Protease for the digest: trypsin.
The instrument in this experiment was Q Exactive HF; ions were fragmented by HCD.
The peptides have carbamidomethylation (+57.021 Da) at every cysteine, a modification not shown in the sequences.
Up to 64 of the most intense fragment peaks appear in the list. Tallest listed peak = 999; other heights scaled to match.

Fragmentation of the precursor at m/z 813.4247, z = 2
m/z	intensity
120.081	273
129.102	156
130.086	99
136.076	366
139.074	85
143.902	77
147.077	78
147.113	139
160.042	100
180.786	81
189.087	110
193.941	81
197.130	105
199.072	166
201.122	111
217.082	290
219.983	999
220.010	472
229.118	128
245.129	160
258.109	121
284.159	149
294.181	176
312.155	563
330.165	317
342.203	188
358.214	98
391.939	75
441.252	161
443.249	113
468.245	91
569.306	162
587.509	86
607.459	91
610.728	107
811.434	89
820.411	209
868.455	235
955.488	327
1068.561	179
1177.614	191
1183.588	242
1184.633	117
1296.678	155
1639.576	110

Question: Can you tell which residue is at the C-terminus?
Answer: Lysine [K].

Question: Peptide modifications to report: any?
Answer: None to report.

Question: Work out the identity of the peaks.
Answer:
* 120.081 = imm(F)
* 129.102 = y1-H2O
* 130.086 = y1-NH3
* 147.113 = y1
* 189.087 = a2
* 199.072 = b2-H2O
* 201.122 = int. IS
* 217.082 = b2
* 229.118 = int. LD
* 258.109 = int. EQ
* 294.181 = y2
* 312.155 = b3-H2O
* 330.165 = b3
* 342.203 = int. ILD
* 441.252 = y3
* 443.249 = b4
* 569.306 = y4
* 811.434 = y6
* 868.455 = y7
* 955.488 = y8
* 1068.561 = y9
* 1183.588 = y10
* 1296.678 = y11

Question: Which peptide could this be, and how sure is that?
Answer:
* DTILDISGLEQFFK, 99%

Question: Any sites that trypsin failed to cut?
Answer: Missed cleavages: none.

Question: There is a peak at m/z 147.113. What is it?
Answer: Ion: y1. m/z: 147.113. Corresponds to the last residue (K), charge 1+.